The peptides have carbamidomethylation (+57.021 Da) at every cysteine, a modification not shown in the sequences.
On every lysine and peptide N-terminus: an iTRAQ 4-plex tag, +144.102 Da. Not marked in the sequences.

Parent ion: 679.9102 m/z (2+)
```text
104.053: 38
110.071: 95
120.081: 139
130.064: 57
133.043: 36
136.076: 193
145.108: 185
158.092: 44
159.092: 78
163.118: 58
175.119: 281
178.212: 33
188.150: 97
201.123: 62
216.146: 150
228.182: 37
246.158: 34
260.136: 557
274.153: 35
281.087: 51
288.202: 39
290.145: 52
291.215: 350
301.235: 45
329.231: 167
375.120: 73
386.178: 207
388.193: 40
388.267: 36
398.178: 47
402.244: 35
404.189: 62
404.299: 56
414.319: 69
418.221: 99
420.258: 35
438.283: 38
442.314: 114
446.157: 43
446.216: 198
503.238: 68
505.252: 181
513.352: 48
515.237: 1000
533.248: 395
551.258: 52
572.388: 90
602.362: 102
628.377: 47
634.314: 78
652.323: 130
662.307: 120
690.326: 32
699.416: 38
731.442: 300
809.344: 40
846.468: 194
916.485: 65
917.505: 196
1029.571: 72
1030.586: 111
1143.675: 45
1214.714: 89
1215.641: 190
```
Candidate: ALLAN[+0.9840]ALTSALR [0.99]
Mods: deamidation on N5
Calculated monoisotopic mass: 1357.8051 Da
Share of listed intensity explained: 28%
Bonds covered: 8 of 11
From protein: Transmembrane protein 33 (Tmem33, Q9CR67)
Stretches of unproven order: L7-A10
Fragment ions: y7 = 731.442; y1 = 175.119; y9 = 917.505; y8 = 846.468; cleaved tag = 145.108; b2 = 329.231; b1 = 216.146; b3 = 442.314; y10 = 1030.586; a1 = 188.150; a3 = 414.319; b4 = 513.352; b5 = 628.377; a2 = 301.235; y11 = 1143.675; y1-NH3 = 158.092; y2 = 288.202; b6 = 699.416

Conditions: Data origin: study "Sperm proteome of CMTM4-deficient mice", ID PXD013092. The biological material was derived from Mus musculus. Digestion: trypsin. Mass spectrometer: Q Exactive.